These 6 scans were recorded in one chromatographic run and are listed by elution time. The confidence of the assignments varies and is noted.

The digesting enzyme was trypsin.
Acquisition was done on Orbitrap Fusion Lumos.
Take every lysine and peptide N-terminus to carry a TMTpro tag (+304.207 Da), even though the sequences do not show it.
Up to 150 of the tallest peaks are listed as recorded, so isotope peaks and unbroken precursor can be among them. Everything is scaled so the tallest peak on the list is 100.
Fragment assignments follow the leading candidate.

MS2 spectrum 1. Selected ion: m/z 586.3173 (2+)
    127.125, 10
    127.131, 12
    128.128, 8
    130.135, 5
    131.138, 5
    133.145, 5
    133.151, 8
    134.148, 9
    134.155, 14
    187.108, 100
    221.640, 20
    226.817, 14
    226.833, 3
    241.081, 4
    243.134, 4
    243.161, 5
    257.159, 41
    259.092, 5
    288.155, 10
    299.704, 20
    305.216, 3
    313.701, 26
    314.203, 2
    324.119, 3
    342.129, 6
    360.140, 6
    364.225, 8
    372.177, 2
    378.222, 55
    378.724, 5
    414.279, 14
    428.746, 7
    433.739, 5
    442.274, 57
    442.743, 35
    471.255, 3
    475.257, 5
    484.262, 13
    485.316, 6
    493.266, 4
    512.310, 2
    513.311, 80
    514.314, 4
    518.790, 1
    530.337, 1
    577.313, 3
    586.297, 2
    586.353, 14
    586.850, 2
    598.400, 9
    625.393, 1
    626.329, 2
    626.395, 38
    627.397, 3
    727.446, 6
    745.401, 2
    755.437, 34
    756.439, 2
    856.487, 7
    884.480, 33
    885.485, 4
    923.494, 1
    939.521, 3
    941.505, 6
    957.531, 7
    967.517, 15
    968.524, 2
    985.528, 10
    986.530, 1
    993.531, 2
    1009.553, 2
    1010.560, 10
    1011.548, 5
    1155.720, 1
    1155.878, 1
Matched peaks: y2 (187.108); b2 (513.311); b1 (442.274); b4^2+ (378.222); b3 (626.395); b5^2+ (442.743); b4 (755.437); b5 (884.480); b6-H2O (967.517); a1 (414.279); reporter ion (134.155); b6-H2O^2+ (484.262); reporter ion (127.131); b6 (985.528); y3 (288.155); reporter ion (127.125); a3 (598.400); reporter ion (134.148); reporter ion (128.128); reporter ion (133.151); a6 (957.531); a5 (856.487); int EET-H2O (342.129); a4 (727.446); a2 (485.316); int EET (360.140); reporter ion (133.145); b4^2+ isotope (378.724); int EE (259.092); reporter ion (131.138); b5-H2O^2+ (433.739); reporter ion (130.135); int EE-H2O (241.081); b2 isotope (514.314); b6^2+ (493.266); b5 isotope (885.485); int LE (243.134); intact tag (305.216); precursor-H2O^2+ (577.313); b3 isotope (627.397); int LEE (372.177); b6-H2O isotope (968.524); b4 isotope (756.439); b6 isotope (986.530)
Leading candidate: HALEETPA (prob. 98%)
PTMs: only the fixed ones
Formula: C45[13C]7H83N11[15N]2O17
Mass error: -0.4 ppm
Explained intensity: 75%

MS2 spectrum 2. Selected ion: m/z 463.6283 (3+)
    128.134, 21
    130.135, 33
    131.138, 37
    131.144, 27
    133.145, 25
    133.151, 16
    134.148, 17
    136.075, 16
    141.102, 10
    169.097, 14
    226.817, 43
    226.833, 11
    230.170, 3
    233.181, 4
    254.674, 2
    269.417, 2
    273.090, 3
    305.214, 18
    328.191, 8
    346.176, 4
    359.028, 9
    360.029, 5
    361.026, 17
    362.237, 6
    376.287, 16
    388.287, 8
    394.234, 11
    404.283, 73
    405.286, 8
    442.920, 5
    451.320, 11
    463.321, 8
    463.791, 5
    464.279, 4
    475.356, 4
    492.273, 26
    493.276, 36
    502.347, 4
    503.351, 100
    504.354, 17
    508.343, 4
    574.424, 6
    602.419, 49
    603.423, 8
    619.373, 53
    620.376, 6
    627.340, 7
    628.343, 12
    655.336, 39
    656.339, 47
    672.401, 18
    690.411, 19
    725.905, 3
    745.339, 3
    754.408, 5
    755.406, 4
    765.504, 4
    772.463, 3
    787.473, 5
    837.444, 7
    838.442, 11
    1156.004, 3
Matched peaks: b2 (503.351); b1 (404.283); y3 (619.373); b3 (602.419); reporter ion (131.138); reporter ion (130.135); reporter ion (131.144); reporter ion (133.145); reporter ion (128.134); y4 (690.411); intact tag (305.214); y4-H2O (672.401); reporter ion (134.148); b2 isotope (504.354); a1 (376.287); reporter ion (133.151); int PA (169.097); y5^2+ (394.234); y1 (451.320); int PA-CO (141.102); b1 isotope (405.286); b3 isotope (603.423); a3 (574.424); y3 isotope (620.376); a2 (475.356); y2 (508.343); y2^2+ (254.674)
Leading candidate: VVVPAE(-h2o)GK (prob. 90%)
PTMs: dehydration on E6
Formula: C52[13C]14H111N11[15N]4O16
Mass error: -3.9 ppm
Explained intensity: 62%

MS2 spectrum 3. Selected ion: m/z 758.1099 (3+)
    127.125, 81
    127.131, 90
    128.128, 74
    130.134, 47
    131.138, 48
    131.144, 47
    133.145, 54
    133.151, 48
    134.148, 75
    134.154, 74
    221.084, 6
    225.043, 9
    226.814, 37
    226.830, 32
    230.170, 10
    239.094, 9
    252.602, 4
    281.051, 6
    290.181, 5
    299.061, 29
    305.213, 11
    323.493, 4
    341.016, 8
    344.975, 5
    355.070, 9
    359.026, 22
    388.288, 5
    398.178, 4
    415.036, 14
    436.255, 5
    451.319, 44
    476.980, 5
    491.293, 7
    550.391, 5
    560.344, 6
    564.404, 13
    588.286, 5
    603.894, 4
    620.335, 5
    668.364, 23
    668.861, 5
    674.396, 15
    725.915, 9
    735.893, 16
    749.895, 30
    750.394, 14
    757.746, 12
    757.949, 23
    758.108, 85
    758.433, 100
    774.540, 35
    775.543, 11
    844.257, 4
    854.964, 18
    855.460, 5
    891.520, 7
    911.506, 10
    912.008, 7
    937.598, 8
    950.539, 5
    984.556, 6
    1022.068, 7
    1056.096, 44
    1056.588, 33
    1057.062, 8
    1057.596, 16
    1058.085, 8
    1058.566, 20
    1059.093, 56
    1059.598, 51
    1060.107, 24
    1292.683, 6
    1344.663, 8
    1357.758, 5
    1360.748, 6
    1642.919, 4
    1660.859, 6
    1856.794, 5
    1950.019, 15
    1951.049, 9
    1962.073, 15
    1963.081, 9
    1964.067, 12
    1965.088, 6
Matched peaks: reporter ion (127.131); precursor^3+ (758.108); reporter ion (127.125); reporter ion (134.148); reporter ion (128.128); reporter ion (134.154); reporter ion (133.145); reporter ion (131.138); reporter ion (133.151); reporter ion (130.134); reporter ion (131.144); y1 (451.319); y4 (774.540); b7^2+ (749.895); b6^2+ (668.364); b9^2+ (854.964); b7^2+ isotope (750.394); y2 (564.404); y4 isotope (775.543); intact tag (305.213); b10^2+ (911.506); y5 (937.598); y10^2+ (891.520); b1 (491.293); b10^2+ isotope (912.008); b9^2+ isotope (855.460); b6^2+ isotope (668.861); b2 (620.335)
Leading candidate: WED(-h2o)GKEYPLIK (prob. 60%); or WEDGKE(-h2o)YPLIK (prob. 30%)
Protein: Large ribosomal subunit protein bL31B (rpmE2, Q6MRL0)
Protein positions: 37-47

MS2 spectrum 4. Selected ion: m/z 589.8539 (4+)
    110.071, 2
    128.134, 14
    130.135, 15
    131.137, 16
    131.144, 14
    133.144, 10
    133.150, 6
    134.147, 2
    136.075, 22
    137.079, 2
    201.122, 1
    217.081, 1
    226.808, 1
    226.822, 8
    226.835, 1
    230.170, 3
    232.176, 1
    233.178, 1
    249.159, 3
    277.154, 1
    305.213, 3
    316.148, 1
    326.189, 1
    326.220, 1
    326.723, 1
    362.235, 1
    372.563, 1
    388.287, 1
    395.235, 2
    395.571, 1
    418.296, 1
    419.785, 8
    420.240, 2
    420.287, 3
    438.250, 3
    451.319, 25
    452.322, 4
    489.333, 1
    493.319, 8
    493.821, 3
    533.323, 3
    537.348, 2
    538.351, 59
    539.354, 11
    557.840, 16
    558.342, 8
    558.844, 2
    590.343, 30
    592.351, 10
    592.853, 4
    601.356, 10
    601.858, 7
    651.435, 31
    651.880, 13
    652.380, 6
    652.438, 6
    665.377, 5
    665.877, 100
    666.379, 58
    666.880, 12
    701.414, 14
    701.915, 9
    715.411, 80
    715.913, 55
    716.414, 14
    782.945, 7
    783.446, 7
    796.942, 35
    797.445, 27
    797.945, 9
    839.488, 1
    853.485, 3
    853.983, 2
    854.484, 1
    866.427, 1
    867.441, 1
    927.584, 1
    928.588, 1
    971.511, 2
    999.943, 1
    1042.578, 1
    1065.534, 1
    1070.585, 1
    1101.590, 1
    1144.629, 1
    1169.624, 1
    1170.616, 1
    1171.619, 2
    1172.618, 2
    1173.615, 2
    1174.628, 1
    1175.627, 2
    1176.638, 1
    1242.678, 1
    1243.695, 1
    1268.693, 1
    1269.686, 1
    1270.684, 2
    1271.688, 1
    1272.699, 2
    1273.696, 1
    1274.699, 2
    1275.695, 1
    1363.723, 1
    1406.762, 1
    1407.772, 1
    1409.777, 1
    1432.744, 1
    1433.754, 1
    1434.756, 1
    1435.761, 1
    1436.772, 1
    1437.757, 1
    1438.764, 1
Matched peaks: b6^2+ (665.877); b7^2+ (715.411); y2 (538.351); b6^2+ isotope (666.379); b7^2+ isotope (715.913); b8^2+ (796.942); y3 (651.435); b8^2+ isotope (797.445); y1 (451.319); Y immonium (136.075); b4^2+ (557.840); reporter ion (131.137); reporter ion (130.135); b7^2+ 2nd isotope (716.414); reporter ion (131.144); reporter ion (128.134); b6^2+ 2nd isotope (666.880); y2 isotope (539.354); b5-H2O^2+ (592.351); b5^2+ (601.356); reporter ion (133.144); b8^2+ 2nd isotope (797.945); b3^2+ (493.319); b2^2+ (419.785); b4^2+ isotope (558.342); b5^2+ isotope (601.858); reporter ion (133.150); y3 isotope (652.438); y1 isotope (452.322); b5-H2O^2+ isotope (592.853); int YI-CO (249.159); intact tag (305.213); b9^2+ (853.485); b3^2+ isotope (493.821); b2^2+ isotope (420.287); b9^2+ isotope (853.983); b4^2+ 2nd isotope (558.844); reporter ion (134.147); Y immonium isotope (137.079); int YI (277.154); y3^2+ (326.220); y5 (927.584); int ES (217.081); b9^2+ 2nd isotope (854.484); int LS (201.122); y5 isotope (928.588); y3^2+ isotope (326.723); int SEV (316.148)
Leading candidate: TKFESEVYILSK (prob. 99%)
PTMs: only the fixed ones
Formula: C91[13C]21H181N17[15N]6O30
Mass error: -0.3 ppm
Explained intensity: 82%

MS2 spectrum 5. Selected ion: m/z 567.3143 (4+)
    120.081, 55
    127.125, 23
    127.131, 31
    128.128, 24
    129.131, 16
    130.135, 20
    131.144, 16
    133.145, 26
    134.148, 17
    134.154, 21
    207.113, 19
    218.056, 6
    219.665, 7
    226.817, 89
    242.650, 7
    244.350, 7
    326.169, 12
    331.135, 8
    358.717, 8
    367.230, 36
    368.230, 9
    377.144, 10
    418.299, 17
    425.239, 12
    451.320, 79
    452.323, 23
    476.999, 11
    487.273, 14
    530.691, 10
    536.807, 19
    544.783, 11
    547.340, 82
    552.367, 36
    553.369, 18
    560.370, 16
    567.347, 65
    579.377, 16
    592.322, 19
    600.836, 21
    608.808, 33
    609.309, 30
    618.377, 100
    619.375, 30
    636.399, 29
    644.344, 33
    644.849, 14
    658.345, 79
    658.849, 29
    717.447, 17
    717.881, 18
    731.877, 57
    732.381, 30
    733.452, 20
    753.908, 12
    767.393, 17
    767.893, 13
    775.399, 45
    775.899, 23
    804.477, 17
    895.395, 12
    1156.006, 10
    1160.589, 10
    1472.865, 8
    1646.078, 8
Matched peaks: none made
Leading candidate: no reliable match

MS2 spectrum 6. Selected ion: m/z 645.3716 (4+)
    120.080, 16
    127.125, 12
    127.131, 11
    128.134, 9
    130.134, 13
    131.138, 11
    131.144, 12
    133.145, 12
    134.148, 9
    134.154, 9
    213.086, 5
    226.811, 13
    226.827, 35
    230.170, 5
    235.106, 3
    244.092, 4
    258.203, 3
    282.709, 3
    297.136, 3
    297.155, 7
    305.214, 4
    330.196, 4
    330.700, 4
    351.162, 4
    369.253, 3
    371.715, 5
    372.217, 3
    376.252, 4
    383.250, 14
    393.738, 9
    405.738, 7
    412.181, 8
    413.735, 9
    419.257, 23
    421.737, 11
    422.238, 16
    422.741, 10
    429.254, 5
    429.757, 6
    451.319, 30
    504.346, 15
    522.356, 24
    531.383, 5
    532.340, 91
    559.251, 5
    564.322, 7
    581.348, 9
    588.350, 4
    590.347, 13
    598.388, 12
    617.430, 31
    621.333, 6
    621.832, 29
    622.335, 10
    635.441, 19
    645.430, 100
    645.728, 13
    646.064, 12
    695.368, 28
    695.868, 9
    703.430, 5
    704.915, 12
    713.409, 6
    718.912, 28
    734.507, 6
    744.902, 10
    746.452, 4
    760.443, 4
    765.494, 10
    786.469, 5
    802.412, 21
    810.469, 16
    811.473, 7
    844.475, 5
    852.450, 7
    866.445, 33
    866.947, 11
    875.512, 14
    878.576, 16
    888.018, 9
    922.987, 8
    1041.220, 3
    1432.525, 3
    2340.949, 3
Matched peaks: b9^2+ (866.445); y3-H2O (617.430); y1 (451.319); b5^2+ (621.832); b6^2+ (695.368); y2 (522.356); b8^2+ (802.412); y3 (635.441); F immonium (120.080); y2-H2O (504.346); reporter ion (130.134); reporter ion (133.145); reporter ion (131.144); reporter ion (127.125); b9^2+ isotope (866.947); reporter ion (127.131); reporter ion (131.138); b7^2+ (744.902); b5^2+ isotope (622.335); reporter ion (128.134); reporter ion (134.148); b6^2+ isotope (695.868); reporter ion (134.154); b10^2+ (922.987); b4^2+ (564.322); y4 (734.507); intact tag (305.214)
Leading candidate: W(diox)DGKDFVDQLVLAK (prob. 85%)
PTMs: dioxidation on W1
Formula: C100[13C]21H191N21[15N]6O33
Mass error: -2.0 ppm
Explained intensity: 39%
Protein: Aconitate hydratase A (leuC, Q6MJJ3)
Protein positions: 548-561